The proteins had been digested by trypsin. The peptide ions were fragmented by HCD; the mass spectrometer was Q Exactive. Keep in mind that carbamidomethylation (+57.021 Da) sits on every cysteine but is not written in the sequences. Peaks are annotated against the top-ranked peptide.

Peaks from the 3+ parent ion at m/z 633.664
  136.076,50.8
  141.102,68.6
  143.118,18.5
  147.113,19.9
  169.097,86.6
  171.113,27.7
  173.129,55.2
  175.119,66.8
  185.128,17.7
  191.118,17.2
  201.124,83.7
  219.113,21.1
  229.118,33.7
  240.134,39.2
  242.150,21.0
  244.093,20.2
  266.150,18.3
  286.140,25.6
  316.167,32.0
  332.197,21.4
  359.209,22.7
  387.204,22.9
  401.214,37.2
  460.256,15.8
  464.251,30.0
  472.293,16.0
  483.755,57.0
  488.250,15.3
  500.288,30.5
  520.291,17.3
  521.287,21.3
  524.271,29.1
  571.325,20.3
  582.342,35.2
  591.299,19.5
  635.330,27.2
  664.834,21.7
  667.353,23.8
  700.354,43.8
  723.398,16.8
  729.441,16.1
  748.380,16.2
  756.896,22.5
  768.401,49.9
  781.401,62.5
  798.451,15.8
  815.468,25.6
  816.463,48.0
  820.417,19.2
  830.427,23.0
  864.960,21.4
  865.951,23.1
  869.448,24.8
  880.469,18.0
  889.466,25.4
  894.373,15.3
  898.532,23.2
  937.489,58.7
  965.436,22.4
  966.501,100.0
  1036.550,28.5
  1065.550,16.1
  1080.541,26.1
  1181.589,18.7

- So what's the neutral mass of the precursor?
  That works out to 1897.970 Da: (m/z − 1.00728) × 3.

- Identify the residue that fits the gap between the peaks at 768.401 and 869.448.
  The match is threonine (T): gap 101.047, residue mass 101.048.

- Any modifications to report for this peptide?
  None.

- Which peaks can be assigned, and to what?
  966.50 [y8] | 169.10 [b2] | 141.10 [a2] | 175.12 [y1] | 483.76 [y8^2] | 136.08 [imm(Y)] | 768.40 [y6] | 700.35 [y12^2] | 240.13 [b3] | 316.17 [PAF internal] | 500.29 [b5] | 1080.54 [y9] | 869.45 [y7] | 667.35 [y5] | 865.95 [y15^2] | 830.43 [y14^2] | 387.20 [b4] | 359.21 [a4] | 756.90 [y13^2] | 664.83 [y11^2] | 332.20 [AFL internal] | 219.11 [AF internal] | 571.33 [b6] | 591.30 [y10^2] | 1181.59 [y10] | 185.13 [LA internal] | 191.12 [AF-CO internal] | 748.38 [y13-NH3^2] | 472.29 [a5]

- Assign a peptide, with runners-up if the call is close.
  {"APAFLAFTNPTTNSYKR": "confident"}